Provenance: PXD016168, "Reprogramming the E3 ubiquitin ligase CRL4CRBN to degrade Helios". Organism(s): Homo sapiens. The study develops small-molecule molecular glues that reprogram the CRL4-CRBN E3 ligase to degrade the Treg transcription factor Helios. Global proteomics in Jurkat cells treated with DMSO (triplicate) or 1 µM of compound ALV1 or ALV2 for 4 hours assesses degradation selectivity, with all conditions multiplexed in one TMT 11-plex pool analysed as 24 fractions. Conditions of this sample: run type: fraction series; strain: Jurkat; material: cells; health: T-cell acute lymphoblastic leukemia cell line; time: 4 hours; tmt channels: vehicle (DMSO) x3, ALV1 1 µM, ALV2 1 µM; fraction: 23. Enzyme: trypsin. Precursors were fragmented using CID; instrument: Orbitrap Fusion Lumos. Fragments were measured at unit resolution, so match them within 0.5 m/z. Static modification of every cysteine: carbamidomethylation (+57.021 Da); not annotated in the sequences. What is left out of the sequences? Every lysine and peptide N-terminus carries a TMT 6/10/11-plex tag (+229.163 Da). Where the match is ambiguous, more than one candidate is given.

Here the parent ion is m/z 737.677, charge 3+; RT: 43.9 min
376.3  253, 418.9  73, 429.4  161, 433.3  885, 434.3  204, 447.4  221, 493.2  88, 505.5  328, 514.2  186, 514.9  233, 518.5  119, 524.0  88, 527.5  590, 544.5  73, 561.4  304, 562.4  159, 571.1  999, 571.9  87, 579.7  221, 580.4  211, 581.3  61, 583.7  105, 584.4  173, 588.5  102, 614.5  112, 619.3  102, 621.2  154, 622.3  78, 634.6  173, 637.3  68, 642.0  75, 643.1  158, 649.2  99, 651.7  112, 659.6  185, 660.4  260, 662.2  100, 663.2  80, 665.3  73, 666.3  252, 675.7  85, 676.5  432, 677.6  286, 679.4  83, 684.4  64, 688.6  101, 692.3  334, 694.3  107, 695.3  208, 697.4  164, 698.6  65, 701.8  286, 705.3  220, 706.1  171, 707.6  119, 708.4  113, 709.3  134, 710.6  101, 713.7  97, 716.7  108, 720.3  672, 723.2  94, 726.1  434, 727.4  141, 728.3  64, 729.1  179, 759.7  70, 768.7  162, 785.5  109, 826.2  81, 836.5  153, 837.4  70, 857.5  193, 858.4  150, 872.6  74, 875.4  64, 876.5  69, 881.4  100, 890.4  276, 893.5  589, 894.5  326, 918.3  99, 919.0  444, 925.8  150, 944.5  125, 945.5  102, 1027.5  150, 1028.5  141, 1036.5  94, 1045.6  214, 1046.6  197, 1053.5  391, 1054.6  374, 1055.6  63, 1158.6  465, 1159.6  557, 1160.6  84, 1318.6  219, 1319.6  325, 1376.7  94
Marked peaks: 571.1 (b8-18^2+) | 433.3 (y2) | 527.5 (y7^2+) | 893.5 (y6) | 1158.6 (b8) | 676.5 (y4) | 1053.5 (y7) | 894.5 (y6 iso1) | 561.4 (y3) | 376.3 (y1) | 447.4 (y6^2+) | 1318.6 (b9) | 1045.6 (b7) | 434.3 (y2 iso1) | 857.5 (b5) | 634.6 (y9^2+) | 768.7 (b11^2+) | 836.5 (y5) | 1027.5 (b7-18) | 944.5 (b6) | 688.6 (b10^2+) | 1036.5 (y7-17) | 826.2 (b12^2+) | 418.9 (y5^2+) | 837.4 (y5 iso1) | 876.5 (y6-17)
Best hit: SYTM(+15.99)ESTLCGCDQGK
How sure: almost certain, 99%
Also possible: n/a
Modified residues: oxidation on M4 | Formula: C84[13C]8H149N21[15N]2O33S3 | Theoretical neutral mass: 2210.0059 Da | Bonds covered: 10 of 14 | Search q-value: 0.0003 | Taxon: Homo sapiens | Precursor neutral mass: 2210.009 Da | Order not fixed by the main ion series: S1-E5